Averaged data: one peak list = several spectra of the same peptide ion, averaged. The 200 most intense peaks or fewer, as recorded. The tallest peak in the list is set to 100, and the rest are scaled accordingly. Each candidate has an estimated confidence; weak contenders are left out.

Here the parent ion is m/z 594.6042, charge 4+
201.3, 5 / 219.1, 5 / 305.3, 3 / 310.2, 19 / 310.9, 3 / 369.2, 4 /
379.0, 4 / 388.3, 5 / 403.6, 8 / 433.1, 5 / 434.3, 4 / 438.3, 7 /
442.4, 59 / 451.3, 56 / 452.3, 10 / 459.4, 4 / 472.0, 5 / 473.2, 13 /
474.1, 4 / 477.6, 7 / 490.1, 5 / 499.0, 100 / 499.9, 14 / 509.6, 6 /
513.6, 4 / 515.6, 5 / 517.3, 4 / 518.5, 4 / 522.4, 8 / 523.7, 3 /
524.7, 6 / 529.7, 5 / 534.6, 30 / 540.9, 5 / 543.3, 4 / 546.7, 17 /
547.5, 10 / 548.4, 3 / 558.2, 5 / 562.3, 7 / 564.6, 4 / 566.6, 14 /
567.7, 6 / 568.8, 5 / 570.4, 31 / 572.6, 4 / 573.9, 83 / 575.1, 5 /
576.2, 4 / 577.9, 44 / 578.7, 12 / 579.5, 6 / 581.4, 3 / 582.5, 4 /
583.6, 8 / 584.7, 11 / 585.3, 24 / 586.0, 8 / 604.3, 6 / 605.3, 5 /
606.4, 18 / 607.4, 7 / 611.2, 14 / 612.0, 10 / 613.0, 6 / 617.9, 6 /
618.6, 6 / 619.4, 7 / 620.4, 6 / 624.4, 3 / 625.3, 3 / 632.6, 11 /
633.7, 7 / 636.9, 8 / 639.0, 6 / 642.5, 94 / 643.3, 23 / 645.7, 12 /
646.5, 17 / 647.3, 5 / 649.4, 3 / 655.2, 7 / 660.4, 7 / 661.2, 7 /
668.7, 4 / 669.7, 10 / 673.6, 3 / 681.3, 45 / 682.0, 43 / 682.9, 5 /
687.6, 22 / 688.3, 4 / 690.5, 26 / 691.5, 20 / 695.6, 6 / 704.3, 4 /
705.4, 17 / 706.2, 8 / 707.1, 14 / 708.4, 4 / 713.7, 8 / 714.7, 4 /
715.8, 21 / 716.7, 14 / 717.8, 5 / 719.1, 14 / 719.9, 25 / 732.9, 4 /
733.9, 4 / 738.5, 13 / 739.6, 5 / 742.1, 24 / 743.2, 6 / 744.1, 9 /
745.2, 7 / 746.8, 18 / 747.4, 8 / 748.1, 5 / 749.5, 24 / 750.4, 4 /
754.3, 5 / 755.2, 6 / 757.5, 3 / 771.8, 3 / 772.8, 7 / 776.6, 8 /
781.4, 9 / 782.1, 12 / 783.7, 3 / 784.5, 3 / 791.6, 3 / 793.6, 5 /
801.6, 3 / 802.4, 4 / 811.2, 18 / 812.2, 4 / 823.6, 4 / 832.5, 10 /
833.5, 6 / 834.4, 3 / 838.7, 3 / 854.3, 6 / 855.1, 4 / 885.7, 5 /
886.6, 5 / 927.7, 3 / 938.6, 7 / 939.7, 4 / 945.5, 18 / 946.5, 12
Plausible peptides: {"[+304.2054]-ETAPEIFESAIK[+304.2054]K[+304.2054]": 0.99}
Molecular formula: C87[13C]21H179N24[15N]3O31
Calculated monoisotopic mass: 2374.3876 Da
Matched intensity: 35%
Backbone bonds with an ion: 8 of 12
Protein: Protein disulfide isomerase-like 1-4 (PDIL1-4, Q9FF55)
Position in protein: 321-333
Order not fixed by the main ion series: E1-A3, P4-E5, S9-A10
Fragment matches: y_2++ = 442.4, y_1+ = 451.3, y_1+ 13C = 452.3, b_6++ = 473.2, y_3++ = 499.0, b_7++ = 546.7, y_5++ = 577.9, b_3+ = 606.4, b_3+ 13C = 607.4, b_8++ = 611.2, y_6++ = 642.5, b_10-H2O++ = 681.3, b_10++ = 690.5, y_7++ = 715.8, b_11++ = 746.8, b_5+ = 832.5, b_5+ 13C = 833.5, b_6+ = 945.5, b_6+ 13C = 946.5

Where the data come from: Source species: Arabidopsis thaliana. Fragmentation technique: CID. Low-resolution MS/MS; allow 0.5 m/z on fragment masses.